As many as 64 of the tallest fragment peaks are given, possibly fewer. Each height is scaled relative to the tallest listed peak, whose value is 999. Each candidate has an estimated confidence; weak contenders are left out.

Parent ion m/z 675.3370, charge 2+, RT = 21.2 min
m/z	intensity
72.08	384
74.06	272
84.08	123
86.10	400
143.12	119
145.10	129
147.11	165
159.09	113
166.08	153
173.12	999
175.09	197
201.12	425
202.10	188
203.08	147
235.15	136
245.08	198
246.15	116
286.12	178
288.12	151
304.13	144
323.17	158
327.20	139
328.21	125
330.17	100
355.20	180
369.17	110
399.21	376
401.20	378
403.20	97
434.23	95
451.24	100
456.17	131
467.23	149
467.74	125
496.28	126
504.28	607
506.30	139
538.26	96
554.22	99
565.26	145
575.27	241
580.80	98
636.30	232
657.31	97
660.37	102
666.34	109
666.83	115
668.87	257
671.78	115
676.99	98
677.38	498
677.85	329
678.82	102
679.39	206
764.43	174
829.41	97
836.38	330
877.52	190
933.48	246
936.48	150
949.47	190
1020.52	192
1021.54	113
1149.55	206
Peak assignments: 147.11 y1 +K; 434.23 y4 +TGE; 565.26 y5 +M; 636.30 y6 +A; 836.38 y8 +EA; 949.47 y9 +L; 1020.52 y10 +A; 1149.55 y11 +E; 575.27 y11(2+); 201.12 b2 +SI; 330.17 b3 +E; 401.20 b4 +A; 496.28 b5-H2O; 666.83 prec-NH3(2+); 286.12 internal-AMT-H2O; 304.13 internal-AMT; 74.06 immonium T; 84.08 immonium K-NH3; 86.10 immonium L/I
Assignment: SIEALEAAMTGEK [0.90]
Chemical formula: C56H96N14O22S
Precursor mass error: +3.7 ppm
Explained intensity: 32%
Source protein: Lon protease (lon-II, Q88KI8)
Organism: Pseudomonas putida

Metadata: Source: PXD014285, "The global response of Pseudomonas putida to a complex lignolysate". The sample under study is from Pseudomonas putida KT2440. Pseudomonas putida KT2440 was grown on a lignin-derived liquor from sorghum biomass (BCD liquor) and on a model aromatic compound to compare global protein responses. Proteomics of cell pellets was compared across culture conditions and growth times. Experimental condition: strain: KT2440; material: cell pellet; time: 10 hours. The proteins had been digested by trypsin. Mass spectrometer: 6550 iFunnel Q-TOF LC/MS.